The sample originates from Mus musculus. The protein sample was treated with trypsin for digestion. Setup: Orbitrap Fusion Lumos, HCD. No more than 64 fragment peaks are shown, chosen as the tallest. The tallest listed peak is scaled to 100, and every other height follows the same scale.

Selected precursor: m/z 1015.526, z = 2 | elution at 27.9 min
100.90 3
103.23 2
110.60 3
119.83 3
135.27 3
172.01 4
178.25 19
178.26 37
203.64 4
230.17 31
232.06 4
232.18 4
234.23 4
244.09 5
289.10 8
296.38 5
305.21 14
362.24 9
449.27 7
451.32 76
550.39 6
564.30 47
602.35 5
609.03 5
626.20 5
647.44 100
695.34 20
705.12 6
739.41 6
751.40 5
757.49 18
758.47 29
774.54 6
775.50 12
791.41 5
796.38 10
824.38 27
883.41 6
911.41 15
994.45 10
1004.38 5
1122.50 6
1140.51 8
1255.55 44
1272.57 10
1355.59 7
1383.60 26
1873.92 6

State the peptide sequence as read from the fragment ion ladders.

In neutral form, the 2+ precursor at m/z 1015.526 has a mass of 2029.037 Da.

y series, read from the C-terminus, beginning at water plus a proton (19.018):
y1 451.32: +432.30 = K(+304.21)
y2 550.39: +99.07 = V
y3 647.44: +97.05 = P
y4 775.50: +128.06 = Q
From the last y ion to the whole peptide (MH+): 1254.54 = a gap (residues unknown)

The b ions, taken from the N-terminus, build up from a proton (1.007):
b1 362.24: +361.23 = G with the terminal +304.21
b2 449.27: +87.03 = S
b3 564.30: +115.03 = D
b4 695.34: +131.04 = M
b5 824.38: +129.04 = E
b6 911.41: +87.03 = S
b8 1140.51: +229.10 = maybe Q + T; order not shown
b9 1255.55: +115.04 = D
b10 1383.60: +128.05 = Q
The whole peptide (MH+ - H2O) lies 628.43 above the last b ion, matching a gap (residues unknown)

That gives [TMTpro]-GSDMES<gap 229.10>DQPVK[TMTpro]; these steps do not settle the rest.

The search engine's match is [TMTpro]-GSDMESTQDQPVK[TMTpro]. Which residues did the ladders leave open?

229.10 = TQ (calculated 229.106)
The whole peptide comes to 2029.028 Da, against 2029.037 measured.

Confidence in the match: confident
Matched peaks: 451.32 y1 | 550.39 y2 | 647.44 y3 | 775.50 y4 | 362.24 b1 | 449.27 b2 | 564.30 b3 | 695.34 b4 | 824.38 b5 | 911.41 b6 | 1140.51 b8 | 1255.55 b9 | 1383.60 b10 | 757.49 y4-H2O | 758.47 y4-NH3 | 994.45 b7-H2O | 1122.50 b8-H2O | 796.38 a5 | 883.41 a6 | 244.09 int QD | 305.21 cleaved tag